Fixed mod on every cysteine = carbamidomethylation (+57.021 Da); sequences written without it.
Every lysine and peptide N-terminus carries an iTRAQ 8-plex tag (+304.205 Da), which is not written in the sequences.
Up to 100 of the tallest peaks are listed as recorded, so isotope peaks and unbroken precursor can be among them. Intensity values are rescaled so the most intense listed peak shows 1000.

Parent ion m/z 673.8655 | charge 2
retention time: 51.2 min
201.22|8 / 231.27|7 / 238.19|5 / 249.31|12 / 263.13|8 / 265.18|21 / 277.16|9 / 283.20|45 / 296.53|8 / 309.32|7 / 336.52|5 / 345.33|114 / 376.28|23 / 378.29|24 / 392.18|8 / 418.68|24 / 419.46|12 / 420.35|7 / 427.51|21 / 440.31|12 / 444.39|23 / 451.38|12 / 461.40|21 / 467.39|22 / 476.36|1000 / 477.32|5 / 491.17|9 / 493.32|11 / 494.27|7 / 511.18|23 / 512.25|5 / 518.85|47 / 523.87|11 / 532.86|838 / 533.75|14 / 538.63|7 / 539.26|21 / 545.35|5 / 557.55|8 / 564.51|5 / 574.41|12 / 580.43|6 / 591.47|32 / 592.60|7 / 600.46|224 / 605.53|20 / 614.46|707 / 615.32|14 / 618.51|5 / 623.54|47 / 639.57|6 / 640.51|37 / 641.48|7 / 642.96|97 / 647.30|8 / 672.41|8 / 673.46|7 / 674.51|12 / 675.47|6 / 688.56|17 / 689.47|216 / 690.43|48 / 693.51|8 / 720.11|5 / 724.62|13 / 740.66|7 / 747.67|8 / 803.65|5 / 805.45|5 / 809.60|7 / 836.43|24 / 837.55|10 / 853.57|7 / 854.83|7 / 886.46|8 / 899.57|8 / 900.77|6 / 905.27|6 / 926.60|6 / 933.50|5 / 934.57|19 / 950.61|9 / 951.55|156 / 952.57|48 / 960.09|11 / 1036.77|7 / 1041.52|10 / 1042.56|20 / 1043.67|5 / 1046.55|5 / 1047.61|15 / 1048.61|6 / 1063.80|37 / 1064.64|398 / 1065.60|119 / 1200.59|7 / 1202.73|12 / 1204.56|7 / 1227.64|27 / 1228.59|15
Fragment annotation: b(5)++ at 476.36 | b(6)++ at 532.86 | b(7)++ at 614.46 | b(6)+ at 1064.64 | b(3)+ at 689.47 | b(5)+ at 951.55 | b(6)+ isotope at 1065.60 | b(3)+ isotope at 690.43 | b(5)+ isotope at 952.57 | y(2)+ at 283.20 | b(7)+ at 1227.64 | y(3)-H2O+ at 378.29 | b(4)+ at 836.43 | y(4)+ at 511.18 | b(1)+ at 461.40 | y(2)-H2O+ at 265.18 | b(7)+ isotope at 1228.59 | b(4)+ isotope at 837.55 | y(4)+ isotope at 512.25
First choice: RIDFDLYT
Confidence in the match: 99%
Close rivals: nothing close
PTMs: only the fixed ones
Monoisotopic mass: 1345.7185 Da
Mass error: -1.5 ppm
Intensity explained: 74%

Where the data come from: The sample under study is from Rattus rattus. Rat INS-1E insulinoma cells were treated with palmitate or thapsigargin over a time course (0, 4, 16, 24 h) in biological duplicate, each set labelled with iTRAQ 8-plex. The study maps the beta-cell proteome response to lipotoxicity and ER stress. The peptides result from digestion with trypsin. Fragmentation was carried out by CID, with LTQ Orbitrap Velos as the instrument. Fragments were measured at unit resolution, so match them within 0.5 m/z.